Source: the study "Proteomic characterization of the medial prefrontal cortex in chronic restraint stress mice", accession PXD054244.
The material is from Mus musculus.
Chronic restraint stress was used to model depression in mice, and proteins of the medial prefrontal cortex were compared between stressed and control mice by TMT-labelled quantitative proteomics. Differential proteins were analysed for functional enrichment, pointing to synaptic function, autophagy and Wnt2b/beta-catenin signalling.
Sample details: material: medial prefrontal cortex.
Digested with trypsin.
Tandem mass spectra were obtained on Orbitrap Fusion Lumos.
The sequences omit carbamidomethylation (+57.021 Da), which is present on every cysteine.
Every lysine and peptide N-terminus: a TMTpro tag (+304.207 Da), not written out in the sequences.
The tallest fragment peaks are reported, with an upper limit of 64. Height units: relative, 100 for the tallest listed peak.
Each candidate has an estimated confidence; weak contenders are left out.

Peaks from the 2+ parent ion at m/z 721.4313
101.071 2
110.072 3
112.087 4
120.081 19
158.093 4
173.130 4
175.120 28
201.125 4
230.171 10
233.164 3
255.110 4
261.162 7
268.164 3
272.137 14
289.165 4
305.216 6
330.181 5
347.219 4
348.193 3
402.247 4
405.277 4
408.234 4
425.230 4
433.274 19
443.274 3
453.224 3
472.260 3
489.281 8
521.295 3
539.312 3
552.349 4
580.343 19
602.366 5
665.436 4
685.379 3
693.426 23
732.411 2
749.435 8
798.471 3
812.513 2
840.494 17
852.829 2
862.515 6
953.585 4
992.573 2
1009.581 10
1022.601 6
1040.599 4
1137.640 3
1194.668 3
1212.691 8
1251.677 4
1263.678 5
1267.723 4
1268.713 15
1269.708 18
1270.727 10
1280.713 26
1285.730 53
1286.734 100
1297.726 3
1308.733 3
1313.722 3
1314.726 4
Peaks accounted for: 175.120 [y1]; 289.165 [y2]; 402.247 [y3]; 489.281 [y4]; 602.366 [y5]; 749.435 [y6]; 862.515 [y7]; 1009.581 [y8]; 433.274 [b1]; 580.343 [b2]; 693.426 [b3]; 840.494 [b4]; 953.585 [b5]; 1040.599 [b6]; 1267.723 [b8]; 158.093 [y1-17]; 272.137 [y2-17]; 472.260 [y4-17]; 732.411 [y6-17]; 992.573 [y8-17]; 1022.601 [b6-18]; 405.277 [a1]; 552.349 [a2]; 665.436 [a3]; 330.181 [internal FLS-18]; 348.193 [internal FLS]; 101.071 [Imm-Q]; 112.087 [Imm-R-17]; 120.081 [Imm-F]; 305.216 [tag ion]
Ranked matches:
1. QFLFLSINR (99%)
Modifications: only the fixed ones | Calculated monoisotopic mass: 1440.8414 Da | Intensity explained: 42% | Protein: Alpha-1,3/1,6-mannosyltransferase ALG2 (Alg2, Q9DBE8) | Residues: 225-233 | Protein's organism: Mus musculus | Residues whose order the peaks leave open: none